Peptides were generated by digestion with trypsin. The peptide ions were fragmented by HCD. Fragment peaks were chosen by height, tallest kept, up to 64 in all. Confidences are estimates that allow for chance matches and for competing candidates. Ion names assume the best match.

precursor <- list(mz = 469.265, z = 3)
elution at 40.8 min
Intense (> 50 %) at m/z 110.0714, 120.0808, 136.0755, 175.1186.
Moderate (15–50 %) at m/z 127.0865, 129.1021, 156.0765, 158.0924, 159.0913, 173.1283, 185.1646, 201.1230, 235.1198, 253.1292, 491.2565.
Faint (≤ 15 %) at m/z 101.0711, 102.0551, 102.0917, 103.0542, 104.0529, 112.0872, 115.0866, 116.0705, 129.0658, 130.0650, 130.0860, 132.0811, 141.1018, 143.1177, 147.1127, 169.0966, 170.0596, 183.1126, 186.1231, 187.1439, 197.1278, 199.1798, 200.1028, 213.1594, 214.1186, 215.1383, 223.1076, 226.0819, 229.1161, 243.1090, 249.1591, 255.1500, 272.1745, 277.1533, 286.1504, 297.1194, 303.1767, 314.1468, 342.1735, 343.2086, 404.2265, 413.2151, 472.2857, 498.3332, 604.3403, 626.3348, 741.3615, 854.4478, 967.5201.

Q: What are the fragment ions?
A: 175.1186 y1 +R, 303.1767 y3 +GA, 404.2265 y4 +T, 491.2565 y5 +S, 604.3403 y6 +I, 214.1186 b2 +VN, 342.1735 b3 +Q, 413.2151 b4 +A, 158.0924 y1-NH3, 286.1504 y3-NH3, 186.1231 a2, 314.1468 internal NQA, 101.0711 immonium Q, 112.0872 immonium R-NH3, 136.0755 immonium Y

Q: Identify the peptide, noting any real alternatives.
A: VNQAIYLISTGAR - very high